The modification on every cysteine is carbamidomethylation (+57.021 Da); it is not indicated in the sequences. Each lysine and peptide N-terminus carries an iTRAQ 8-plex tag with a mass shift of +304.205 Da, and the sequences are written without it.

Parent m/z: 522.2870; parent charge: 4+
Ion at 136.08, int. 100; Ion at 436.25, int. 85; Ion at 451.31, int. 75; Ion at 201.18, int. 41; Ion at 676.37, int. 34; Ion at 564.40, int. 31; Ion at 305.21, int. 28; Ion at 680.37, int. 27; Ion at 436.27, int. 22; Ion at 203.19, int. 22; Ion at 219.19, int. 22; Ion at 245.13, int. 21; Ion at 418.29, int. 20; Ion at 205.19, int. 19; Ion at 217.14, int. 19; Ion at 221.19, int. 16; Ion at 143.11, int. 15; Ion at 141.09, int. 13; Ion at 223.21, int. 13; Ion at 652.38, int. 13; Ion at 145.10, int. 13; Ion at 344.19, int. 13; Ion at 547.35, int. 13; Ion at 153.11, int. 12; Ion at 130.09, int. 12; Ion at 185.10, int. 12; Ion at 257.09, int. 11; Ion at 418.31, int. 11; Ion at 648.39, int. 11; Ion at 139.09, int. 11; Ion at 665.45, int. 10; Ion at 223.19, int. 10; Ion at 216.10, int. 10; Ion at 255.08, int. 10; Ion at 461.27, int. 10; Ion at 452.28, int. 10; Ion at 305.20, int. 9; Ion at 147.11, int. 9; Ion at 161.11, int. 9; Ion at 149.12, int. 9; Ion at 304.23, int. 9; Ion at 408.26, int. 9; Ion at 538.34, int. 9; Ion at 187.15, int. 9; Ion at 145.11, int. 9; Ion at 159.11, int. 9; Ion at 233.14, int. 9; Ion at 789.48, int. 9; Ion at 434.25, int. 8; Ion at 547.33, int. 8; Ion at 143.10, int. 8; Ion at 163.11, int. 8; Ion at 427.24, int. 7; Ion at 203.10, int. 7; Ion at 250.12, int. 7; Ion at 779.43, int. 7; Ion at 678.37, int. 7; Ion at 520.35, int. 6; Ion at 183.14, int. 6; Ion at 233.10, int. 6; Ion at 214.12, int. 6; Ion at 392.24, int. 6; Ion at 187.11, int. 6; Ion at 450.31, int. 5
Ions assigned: y1 +K = 451.31 | y2 +L = 564.40 | y3 +T = 665.45 | b1 +M = 436.25 | b3 +PF = 680.37 | b4 +V = 779.43 | a1 = 408.26 | a3 = 652.38 | PFV internal = 344.19 | immonium Y = 136.08
Top candidate: MPFVTTNYYTLK
Match confidence: very strong
PTMs: only the fixed ones | Intensity explained: 36% | Bonds covered: 6 of 11 | Protein's organism: Felis catus | Neutral mass: 2085.119 Da | Order not fixed by the main ion series: P2-F3, T5-Y9

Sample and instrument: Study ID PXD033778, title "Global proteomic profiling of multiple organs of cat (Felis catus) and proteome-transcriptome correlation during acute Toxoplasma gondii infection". Species sampled: Felis catus. Sample details: time: 7 days post-infection. Cleaved with trypsin. MS instrument: TripleTOF 5600.